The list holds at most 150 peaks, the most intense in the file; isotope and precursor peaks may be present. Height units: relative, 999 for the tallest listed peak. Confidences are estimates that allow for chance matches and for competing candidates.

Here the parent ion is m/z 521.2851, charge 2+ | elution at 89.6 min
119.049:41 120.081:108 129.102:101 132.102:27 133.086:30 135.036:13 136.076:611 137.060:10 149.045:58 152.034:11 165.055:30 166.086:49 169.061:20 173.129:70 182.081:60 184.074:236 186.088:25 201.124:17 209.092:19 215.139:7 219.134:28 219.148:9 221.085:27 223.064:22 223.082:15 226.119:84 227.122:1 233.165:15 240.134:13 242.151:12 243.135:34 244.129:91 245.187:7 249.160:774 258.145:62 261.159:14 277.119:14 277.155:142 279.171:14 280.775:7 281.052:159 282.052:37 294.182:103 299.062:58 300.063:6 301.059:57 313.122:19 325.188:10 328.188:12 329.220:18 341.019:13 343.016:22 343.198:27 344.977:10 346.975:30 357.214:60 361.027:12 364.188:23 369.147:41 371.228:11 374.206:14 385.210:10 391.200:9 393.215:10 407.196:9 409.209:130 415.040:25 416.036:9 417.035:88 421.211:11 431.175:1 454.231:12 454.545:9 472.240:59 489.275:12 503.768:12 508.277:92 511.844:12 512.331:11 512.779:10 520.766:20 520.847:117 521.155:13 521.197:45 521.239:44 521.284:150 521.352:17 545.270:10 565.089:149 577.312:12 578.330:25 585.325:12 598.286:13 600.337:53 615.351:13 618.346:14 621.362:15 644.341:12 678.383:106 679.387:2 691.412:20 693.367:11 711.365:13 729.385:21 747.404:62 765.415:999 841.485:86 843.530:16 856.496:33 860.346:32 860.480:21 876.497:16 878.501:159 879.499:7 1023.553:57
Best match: YLSGLVDKF
Probability: 0.99
Competing matches: -
Chemical formula: C50H76N10O14; Monoisotopic mass: 1040.5542 Da; Mass error: +1.3 ppm; Explained intensity: 60%; Cleavages seen: 8 of 8; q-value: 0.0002; Measured neutral mass: 1040.556 Da; Residues the ladder does not order: none
Labelled peaks: y1 (166.09), y2 (294.18), y3 (409.21), y4 (508.28), y5 (621.36), y6 (678.38), y7 (765.42), y8 (878.50), b2 (277.16), b3 (364.19), b4 (421.21), y3-H2O (391.20), y7-H2O (747.40), y7-H2O++ (374.21), b6-H2O (615.35), a2 (249.16), a4 (393.22), precursor++ (521.28), int(LS-CO) (173.13), int(LS) (201.12), int(LSG-H2O) (240.13), int(DK) (244.13), int(LSG) (258.15), int(LVD) (328.19), int(VDK) (343.20), int(SGLV) (357.21), int(LSGL) (371.23), int(GLVD) (385.21), immonium F (120.08), immonium Y (136.08), y6 M+1 (679.39), y8 M+1 (879.50)

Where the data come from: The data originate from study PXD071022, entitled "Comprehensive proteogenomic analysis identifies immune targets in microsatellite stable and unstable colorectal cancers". Sample organism: Homo sapiens. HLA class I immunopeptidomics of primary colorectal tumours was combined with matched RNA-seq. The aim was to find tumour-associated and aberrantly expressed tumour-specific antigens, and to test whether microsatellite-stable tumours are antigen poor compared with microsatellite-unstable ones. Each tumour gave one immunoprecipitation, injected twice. Sample details: material: primary tumor tissue (colon); clinical group: gastrointestinal stromal tumor; extract: HLA class I peptides (W6/32 immunoprecipitation). Enzyme field: none; sample not digested. The instrument in this experiment was Orbitrap Ascend.